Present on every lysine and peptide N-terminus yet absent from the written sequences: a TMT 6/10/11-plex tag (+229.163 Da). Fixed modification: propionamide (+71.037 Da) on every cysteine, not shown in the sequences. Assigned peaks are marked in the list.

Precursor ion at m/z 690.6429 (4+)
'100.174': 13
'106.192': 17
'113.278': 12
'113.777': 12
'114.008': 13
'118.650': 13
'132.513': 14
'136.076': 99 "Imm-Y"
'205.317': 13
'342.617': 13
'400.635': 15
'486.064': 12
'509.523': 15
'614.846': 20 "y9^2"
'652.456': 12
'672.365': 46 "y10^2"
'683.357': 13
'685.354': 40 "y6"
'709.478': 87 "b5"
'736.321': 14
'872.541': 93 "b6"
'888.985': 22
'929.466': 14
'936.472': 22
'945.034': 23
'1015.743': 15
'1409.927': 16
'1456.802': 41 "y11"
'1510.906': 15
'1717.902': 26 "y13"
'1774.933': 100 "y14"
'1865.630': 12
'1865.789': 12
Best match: VLPGLYLGNFIDAKDPDQLGR
Reliability: 0.90
Molecular formula: C121[13C]8H205N29[15N]2O35
Error: +0.1 ppm
Bond coverage: 8 of 20
Source protein: Dual specificity protein phosphatase 15 (Dusp15, Q8R4V2)
Location: 8-28
Measured neutral mass: 2758.542 Da
Stretches of unproven order: V1-L5, N9-F10, A13-D15, P16-R21

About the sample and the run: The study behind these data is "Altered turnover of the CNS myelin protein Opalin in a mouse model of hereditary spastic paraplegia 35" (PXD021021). The origin of the sample is Mus musculus. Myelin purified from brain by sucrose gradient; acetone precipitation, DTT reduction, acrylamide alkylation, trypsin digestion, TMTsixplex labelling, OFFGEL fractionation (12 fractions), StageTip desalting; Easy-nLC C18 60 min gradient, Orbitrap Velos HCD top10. Sample conditions: material: brain myelin; mixed conditions: wild type and FA2H knockout at 6, 13 and 17 months. Cleaved with trypsin. Spectrometer: LTQ Orbitrap Velos. Fragments with a clear isotope pattern were recalculated as singly charged ions.